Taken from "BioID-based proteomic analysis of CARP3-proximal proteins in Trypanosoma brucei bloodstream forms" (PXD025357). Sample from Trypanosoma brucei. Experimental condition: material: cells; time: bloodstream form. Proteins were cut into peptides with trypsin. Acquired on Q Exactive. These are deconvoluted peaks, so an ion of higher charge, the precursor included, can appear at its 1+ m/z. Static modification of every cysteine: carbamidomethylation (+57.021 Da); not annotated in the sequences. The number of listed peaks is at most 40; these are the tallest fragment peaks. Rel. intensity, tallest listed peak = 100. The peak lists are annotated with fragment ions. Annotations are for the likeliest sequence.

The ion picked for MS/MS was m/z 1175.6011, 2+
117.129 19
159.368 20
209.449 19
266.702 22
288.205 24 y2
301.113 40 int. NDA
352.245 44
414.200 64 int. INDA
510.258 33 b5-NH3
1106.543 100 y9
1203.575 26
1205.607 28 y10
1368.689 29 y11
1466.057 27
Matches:
  LINDALNDLYVEEENFVALR - 0.60